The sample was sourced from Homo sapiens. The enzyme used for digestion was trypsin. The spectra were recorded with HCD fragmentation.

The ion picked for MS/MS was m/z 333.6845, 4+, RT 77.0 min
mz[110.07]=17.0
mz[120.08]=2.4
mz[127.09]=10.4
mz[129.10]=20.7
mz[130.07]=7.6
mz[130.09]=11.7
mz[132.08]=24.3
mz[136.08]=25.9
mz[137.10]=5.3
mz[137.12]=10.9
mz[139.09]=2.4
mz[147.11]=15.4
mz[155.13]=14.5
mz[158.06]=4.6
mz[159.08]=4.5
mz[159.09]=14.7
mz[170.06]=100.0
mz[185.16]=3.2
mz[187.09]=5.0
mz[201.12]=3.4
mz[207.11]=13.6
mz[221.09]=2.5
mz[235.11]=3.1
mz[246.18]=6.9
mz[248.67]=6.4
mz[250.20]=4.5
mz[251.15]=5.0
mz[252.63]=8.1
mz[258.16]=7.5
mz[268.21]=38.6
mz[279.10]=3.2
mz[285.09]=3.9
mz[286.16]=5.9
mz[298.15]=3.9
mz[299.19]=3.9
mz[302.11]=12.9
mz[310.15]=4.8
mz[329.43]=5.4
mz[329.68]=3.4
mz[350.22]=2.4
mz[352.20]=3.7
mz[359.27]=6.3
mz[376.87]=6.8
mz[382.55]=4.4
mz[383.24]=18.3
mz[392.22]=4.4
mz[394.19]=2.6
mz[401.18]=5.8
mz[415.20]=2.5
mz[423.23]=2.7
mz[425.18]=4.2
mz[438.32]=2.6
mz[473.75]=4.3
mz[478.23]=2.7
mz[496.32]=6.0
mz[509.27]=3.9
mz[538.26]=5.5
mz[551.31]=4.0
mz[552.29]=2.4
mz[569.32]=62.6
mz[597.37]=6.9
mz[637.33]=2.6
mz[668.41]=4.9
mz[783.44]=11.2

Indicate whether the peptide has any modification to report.
No modification to report.

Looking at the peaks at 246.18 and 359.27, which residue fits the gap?
The gap is 113.09, which matches leucine or isoleucine (L/I), residue mass 113.08.

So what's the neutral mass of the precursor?
First m/z − 1.00728, then × 4: 1330.709 Da.

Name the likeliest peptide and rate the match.
WKAYDATHLVK
Probability: 0.99
Next best: none

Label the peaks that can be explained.
136.08 Y immonium, 129.10 y1-H2O, 110.07 H immonium, 147.11 y1, 159.09 W immonium, 130.09 y1-NH3, 783.44 y7, 597.37 y5, 246.18 y2, 248.67 y4++, 359.27 y3, 496.32 y4, 329.43 p-NH3++++, 668.41 y6, 310.15 int. ATH, 392.22 y7++, 382.55 y10+++, 473.75 y8++, 425.18 int. DATH, 299.19 y5++, 298.15 b2-NH3, 509.27 y9++, 352.20 int. THL, 329.68 p-NH3++++ isotope, 478.23 b8-H2O++, 423.23 int. ATHL, 350.22 int. HLV

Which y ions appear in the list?
y1, y2, y3, y4, y5, y6, y7, y8, y9 and y10.

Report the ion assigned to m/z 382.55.
m/z 382.55 is labelled y10+++, which refers to the last 10 residues (KAYDATHLVK), charge 3+.